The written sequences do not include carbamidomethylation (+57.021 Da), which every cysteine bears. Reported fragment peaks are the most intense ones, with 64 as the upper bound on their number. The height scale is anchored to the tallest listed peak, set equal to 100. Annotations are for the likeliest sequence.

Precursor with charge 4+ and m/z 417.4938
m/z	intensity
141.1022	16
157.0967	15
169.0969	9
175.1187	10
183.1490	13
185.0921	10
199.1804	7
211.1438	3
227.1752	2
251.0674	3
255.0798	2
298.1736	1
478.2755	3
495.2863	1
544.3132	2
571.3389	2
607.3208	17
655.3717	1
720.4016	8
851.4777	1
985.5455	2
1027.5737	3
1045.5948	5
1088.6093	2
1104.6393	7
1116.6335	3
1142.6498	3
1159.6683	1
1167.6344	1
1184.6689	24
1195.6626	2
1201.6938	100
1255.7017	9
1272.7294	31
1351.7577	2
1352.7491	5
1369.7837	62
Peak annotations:
ion	m/z
int(PA-28)	141.1022
a2	157.0967
int(PA)	169.0969
y1	175.1187
int(PL-28)	183.1490
b2	185.0921
int(PL)	211.1438
b3	298.1736
y8-17(2+)	544.3132
y8	1104.6393
y9-17	1184.6689
y9	1201.6938
y10-17	1255.7017
y10	1272.7294
y11-17	1352.7491
y11	1369.7837
Best candidate: SPLPAPPRPFLYRR [very strong]
PTMs: none
Mass error: -0.4 ppm
Intensity explained: 81%
Bond coverage: 6 of 13
Protein: Isoform 2 of Synaptopodin (SYNPO, Q8N3V7-2)
Organism: Homo sapiens
Precursor neutral mass: 1665.946 Da

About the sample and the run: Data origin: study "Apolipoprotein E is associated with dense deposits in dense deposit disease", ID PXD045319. Source organism: Homo sapiens. The protease used was trypsin.